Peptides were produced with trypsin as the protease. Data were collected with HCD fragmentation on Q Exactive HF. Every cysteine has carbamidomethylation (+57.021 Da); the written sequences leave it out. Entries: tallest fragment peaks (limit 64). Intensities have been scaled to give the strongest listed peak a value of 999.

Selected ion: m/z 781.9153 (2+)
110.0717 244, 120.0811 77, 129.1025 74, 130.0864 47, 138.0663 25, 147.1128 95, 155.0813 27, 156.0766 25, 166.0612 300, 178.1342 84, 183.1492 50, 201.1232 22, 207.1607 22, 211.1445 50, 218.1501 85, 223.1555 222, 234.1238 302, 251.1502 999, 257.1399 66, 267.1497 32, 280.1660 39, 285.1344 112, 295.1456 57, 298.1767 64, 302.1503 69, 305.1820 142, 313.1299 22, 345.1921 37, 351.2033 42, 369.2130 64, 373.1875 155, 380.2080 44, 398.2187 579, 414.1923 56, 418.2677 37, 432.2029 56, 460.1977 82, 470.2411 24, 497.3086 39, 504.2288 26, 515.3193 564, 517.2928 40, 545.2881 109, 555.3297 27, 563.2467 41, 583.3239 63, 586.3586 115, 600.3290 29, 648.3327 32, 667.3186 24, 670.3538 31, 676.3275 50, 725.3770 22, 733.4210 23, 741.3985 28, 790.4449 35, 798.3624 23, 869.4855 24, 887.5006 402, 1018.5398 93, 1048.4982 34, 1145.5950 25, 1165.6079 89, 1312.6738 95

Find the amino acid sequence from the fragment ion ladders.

The neutral mass calculated from the precursor m/z 781.9153 and charge 2+ is 1561.816 Da.

The y series goes from the C-terminus, and its starting value is water plus a proton (19.018):
y1 147.1128: +128.0950 = K
y2 218.1501: +71.0373 = A
y3 305.1820: +87.0319 = S
y4 418.2677: +113.0857 = L/I
y5 515.3193: +97.0516 = P
y6 586.3586: +71.0393 = A
y7 733.4210: +147.0624 = F
y8 790.4449: +57.0239 = G
y9 887.5006: +97.0557 = P
y10 1018.5398: +131.0392 = M
y11 1165.6079: +147.0681 = F
y12 1312.6738: +147.0659 = F
Difference between MH+ and the last y ion: 250.15 = perhaps H + L/I (order unknown)

The b-ion series, read from the N-terminus, with a start of 1.007 (one proton):
b2 251.1502: +250.1429 = perhaps H + L/I (order unknown)
b3 398.2187: +147.0685 = F
b4 545.2881: +147.0694 = F
b5 676.3275: +131.0394 = M
b 1048.4982: +372.1707 = perhaps W + W

Result: <gap 250.1429>FFMPGFAPLSAK, incomplete where a mass is shown. I and L are not distinguished.

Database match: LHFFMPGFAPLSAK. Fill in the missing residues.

LH weighs 250.143, for the gap of 250.1429.
The peptide's calculated mass is 1561.812 Da.

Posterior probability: 99%
What each peak is:
- 110.0717: imm H
- 120.0811: imm F
- 129.1025: y1-H2O
- 130.0864: y1-NH3
- 147.1128: y1
- 155.0813: internal PG
- 183.1492: internal PL-CO
- 201.1232: y2-NH3
- 211.1445: internal PL
- 218.1501: y2
- 223.1555: a2
- 251.1502: b2
- 257.1399: internal HF-CO
- 267.1497: internal FF-CO
- 280.1660: internal PLS-H2O
- 285.1344: internal HF
- 295.1456: internal FF
- 298.1767: internal PLS
- 302.1503: internal PGF
- 305.1820: y3
- 369.2130: internal APLS
- 373.1875: internal PGFA
- 380.2080: b3-H2O
- 398.2187: b3
- 418.2677: y4
- 432.2029: internal HFF
- 470.2411: internal PGFAP
- 497.3086: y5-H2O
- 515.3193: y5
- 517.2928: a4
- 545.2881: b4
- 563.2467: internal HFFM
- 583.3239: internal PGFAPL
- 586.3586: y6
- 648.3327: y12-NH3²⁺
- 676.3275: b5
- 725.3770: y13²⁺
- 733.4210: y7
- 790.4449: y8
- 869.4855: y9-H2O
- 887.5006: y9
- 1018.5398: y10
- 1048.4982: b9
- 1165.6079: y11
- 1312.6738: y12